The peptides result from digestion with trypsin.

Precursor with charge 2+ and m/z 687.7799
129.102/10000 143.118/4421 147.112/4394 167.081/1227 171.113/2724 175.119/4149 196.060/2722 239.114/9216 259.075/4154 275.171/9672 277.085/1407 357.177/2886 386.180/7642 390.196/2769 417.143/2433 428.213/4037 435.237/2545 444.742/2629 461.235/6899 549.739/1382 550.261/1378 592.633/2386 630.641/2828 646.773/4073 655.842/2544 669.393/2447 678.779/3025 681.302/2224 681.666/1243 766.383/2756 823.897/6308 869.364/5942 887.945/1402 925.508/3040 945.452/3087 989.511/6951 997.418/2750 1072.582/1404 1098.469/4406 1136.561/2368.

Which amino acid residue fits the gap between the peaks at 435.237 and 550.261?
Peak-to-peak difference 115.024; matches aspartate (D), residue mass 115.027.

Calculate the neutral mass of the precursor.
That works out to 1373.545 Da: (m/z − 1.00728) × 2.

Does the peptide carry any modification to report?
Yes, this peptide has oxidation on M2 and carbamidomethylation on C10.

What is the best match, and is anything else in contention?
EM[Oxidation]TGAGMMDC[Carbamidomethyl]KK
Match probability: 99%

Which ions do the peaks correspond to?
{"y1-H2O": 129.102, "y1": 147.112, "b2-H2O": 259.075, "b2": 277.085, "b4-H2O": 417.143, "y3": 435.237, "y10²⁺": 549.739, "y4": 550.261, "y5": 681.302, "y7": 869.364, "y9": 997.418, "y10": 1098.469}

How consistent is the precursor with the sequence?
m/z (calc) = 687.7797; error = +0.4 ppm.

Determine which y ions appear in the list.
y1, y3, y4, y5, y7, y9 and y10.